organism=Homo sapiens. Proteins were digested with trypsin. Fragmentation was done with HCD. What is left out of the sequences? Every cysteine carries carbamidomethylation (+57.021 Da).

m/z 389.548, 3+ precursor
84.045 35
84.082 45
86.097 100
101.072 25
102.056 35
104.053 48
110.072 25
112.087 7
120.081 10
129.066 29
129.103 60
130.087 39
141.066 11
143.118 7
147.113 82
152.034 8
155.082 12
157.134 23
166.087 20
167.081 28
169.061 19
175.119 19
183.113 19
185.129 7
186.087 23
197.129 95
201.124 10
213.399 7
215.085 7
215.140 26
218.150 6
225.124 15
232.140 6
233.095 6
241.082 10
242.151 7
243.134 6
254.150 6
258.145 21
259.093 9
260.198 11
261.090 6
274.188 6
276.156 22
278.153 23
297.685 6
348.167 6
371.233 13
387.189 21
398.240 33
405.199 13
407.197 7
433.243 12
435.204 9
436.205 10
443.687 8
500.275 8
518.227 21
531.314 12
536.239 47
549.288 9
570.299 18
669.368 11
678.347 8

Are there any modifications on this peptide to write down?
The answer is no.

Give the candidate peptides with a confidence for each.
* GQALQVHAGSAK, secure, 99%

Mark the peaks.
84.05 Imm-Q-NH3, 84.08 Imm-K-NH3, 86.10 Imm-L/I, 101.07 Imm-Q, 110.07 Imm-H, 129.10 y(1)-H2O, 130.09 y(1)-NH3, 147.11 y(1), 169.06 b(2)-NH3, 186.09 b(2), 201.12 y(2)-NH3, 218.15 y(2), 433.24 y(5), 570.30 y(6), 669.37 y(7)

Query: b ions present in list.
b2.